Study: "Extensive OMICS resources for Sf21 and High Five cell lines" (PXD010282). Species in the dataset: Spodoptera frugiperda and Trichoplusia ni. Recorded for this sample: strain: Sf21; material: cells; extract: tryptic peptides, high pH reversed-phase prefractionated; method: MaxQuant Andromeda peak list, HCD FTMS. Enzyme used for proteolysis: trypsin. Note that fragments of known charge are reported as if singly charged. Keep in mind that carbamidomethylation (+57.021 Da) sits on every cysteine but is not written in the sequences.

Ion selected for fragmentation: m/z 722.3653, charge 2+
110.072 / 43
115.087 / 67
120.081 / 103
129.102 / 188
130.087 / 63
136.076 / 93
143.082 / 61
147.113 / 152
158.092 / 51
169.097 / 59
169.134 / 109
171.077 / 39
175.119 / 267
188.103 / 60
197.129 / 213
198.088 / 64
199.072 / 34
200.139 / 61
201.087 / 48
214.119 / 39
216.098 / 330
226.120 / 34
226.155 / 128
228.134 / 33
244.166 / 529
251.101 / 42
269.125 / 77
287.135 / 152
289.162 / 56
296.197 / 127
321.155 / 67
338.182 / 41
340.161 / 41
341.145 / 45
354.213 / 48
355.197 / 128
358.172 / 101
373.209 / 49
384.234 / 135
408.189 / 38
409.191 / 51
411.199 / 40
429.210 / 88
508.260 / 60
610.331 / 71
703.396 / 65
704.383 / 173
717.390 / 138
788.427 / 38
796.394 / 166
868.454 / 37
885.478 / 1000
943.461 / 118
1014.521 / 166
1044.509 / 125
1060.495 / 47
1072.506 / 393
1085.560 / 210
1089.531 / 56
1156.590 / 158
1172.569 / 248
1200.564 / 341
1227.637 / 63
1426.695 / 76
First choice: NLRPEGEFEQPK [99%]
PTMs: none; Calculated mass: 1442.7154 Da; Explained intensity: 39%; Cleavages seen: 8 of 11; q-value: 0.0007; Cleavage: one end was not made by the enzyme; Residues whose order the peaks leave open: N1-L2, P4-E5, G6-E7
Explained peaks: 120.081 -> imm. F; 129.102 -> y1-H2O; 130.087 -> y1-NH3; 147.113 -> y1; 200.139 -> a2; 226.155 -> y2-H2O; 228.134 -> b2; 244.166 -> y2; 354.213 -> y3-H2O; 355.197 -> y3-NH3; 384.234 -> b3; 409.191 -> y7-NH3^2; 610.331 -> b5; 796.394 -> b7; 943.461 -> b8; 1044.509 -> a9; 1060.495 -> y9; 1072.506 -> b9; 1172.569 -> a10; 1200.564 -> b10
Probably co-isolated: NTAAAEPAPSGLSTR (2+, m/z 721.87): 175.119 -> y1; 216.098 -> b2; 287.135 -> b3; 358.172 -> b4; 429.210 -> b5; 717.390 -> y7; 788.427 -> y8; 885.478 -> y9; 1014.521 -> y10; 1085.560 -> y11; 1156.590 -> y12; 1227.637 -> y13